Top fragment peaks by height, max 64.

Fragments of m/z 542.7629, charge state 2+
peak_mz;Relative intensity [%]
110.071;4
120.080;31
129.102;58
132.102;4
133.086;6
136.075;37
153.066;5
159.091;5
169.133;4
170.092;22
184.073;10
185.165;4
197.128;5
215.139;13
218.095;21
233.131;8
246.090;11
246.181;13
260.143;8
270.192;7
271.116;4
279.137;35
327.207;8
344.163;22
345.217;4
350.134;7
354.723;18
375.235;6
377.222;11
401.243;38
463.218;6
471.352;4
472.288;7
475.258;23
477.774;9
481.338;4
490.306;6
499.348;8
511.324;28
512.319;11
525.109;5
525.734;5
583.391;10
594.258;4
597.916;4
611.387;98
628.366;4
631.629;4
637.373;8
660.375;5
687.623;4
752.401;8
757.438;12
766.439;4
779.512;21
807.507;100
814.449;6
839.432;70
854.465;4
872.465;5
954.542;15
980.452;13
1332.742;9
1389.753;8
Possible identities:
1. NMSDFIMKV (firm, 99%)
Monoisotopic mass: 1083.5093 Da; Precursor error: +1.8 ppm; Explained intensity: 19%; Backbone bonds with an ion: 6 of 8; Source protein: UDP-glucose:glycoprotein glucosyltransferase 2 (UGGT2, Q9NYU1); Location: 920-928; Measured neutral mass: 1083.511 Da; Order not fixed by the main ion series: N1-M2, K8-V9
Interpreted peaks: 120.080 immonium F, 218.095 a2, 246.090 b2, 246.181 y2, 377.222 y3, 490.306 y4, 637.373 y5, 752.401 y6, 839.432 y7
Apparently also in the isolation window: RLLEVPVM(ox)L, charge 2, m/z 543.32; its peaks: 132.102 y1, 270.192 b2, 279.137 y2, 475.258 y4, 512.319 b4, 611.387 b5, 807.507 b7, 954.542 b8

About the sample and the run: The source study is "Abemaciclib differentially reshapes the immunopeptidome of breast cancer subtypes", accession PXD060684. Derived from Homo sapiens. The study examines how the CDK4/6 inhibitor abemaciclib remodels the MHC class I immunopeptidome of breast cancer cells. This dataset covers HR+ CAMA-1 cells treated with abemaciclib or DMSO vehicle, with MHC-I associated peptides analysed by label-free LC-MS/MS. Sample conditions: strain: CAMA-1; material: cell line; health: breast adenocarcinoma (HR+); treatment: abemaciclib. No enzymatic digestion preceded the measurement of these peptides. The data come from LTQ FT.